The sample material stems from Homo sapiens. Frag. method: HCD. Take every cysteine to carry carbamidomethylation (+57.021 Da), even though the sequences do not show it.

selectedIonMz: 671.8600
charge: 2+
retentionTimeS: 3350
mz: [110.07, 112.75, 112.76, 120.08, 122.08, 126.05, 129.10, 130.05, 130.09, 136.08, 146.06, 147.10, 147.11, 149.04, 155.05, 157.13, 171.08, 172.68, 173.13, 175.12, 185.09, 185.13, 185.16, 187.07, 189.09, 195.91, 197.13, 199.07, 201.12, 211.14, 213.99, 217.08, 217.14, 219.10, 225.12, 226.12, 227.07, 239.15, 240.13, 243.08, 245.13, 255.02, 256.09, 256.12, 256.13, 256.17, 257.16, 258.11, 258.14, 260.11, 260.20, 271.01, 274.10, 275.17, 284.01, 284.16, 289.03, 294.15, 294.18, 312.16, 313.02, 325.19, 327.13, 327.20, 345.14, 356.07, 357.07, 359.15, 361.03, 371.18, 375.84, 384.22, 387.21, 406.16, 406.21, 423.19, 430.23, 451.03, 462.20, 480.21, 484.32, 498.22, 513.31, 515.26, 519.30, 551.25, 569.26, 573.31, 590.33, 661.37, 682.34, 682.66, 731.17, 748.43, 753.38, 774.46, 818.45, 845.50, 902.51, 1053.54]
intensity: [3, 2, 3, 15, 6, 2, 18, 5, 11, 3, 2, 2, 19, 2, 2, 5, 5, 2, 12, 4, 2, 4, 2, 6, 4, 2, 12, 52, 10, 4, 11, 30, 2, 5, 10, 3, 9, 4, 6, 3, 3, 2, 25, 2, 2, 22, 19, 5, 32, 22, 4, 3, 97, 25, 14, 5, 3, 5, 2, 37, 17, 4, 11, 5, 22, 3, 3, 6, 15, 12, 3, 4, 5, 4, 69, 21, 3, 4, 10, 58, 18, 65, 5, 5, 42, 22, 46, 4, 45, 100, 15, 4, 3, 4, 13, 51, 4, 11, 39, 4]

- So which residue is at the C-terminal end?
  K, lysine.

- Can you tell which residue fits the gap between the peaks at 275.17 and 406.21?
  Gap of 131.04 observed, consistent with residue mass 131.04 for methionine (M).

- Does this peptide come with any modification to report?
  Yes, specifically cyclisation to pyroglutamate on the N-terminus.

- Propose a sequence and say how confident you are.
    [-17.0265]-QLSEGAIAAIMQK, 90%

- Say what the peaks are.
  129.10 y(1)-H2O
130.09 y(1)-NH3
147.11 y(1)
157.13 internal AI-CO
173.13 internal LS-CO
185.13 internal AI
187.07 internal EG
189.09 internal SE-CO
197.13 a(2)
199.07 internal SE-H2O
201.12 internal LS
217.08 internal SE
217.14 internal IM-CO
225.12 b(2)
245.13 internal IM
256.09 internal SEG-H2O
256.17 internal AIA
257.16 y(2)-H2O
258.11 internal EGA
258.14 y(2)-NH3
260.11 internal MQ
274.10 internal SEG
275.17 y(2)
284.16 a(3)
294.15 b(3)-H2O
312.16 b(3)
327.20 internal AIAA
345.14 internal SEGA
387.21 internal AAIM
406.21 y(3)
423.19 b(4)-H2O
480.21 b(5)-H2O
498.22 b(5)
519.30 y(4)
551.25 b(6)-H2O
569.26 b(6)
573.31 y(5)-NH3
590.33 y(5)
661.37 y(6)
682.34 b(7)
753.38 b(8)
774.46 y(7)
845.50 y(8)
902.51 y(9)

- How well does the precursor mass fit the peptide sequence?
  The theoretical value, m/z 671.8554, yields a relative error of +6.9 ppm.

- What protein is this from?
  Replication protein A 70 kDa DNA-binding subunit (RPA1, P27694), residues 4 to 16.

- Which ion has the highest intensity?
  That peak, m/z 661.37, is y(6): the last 6 residues (AAIMQK), charge 1+.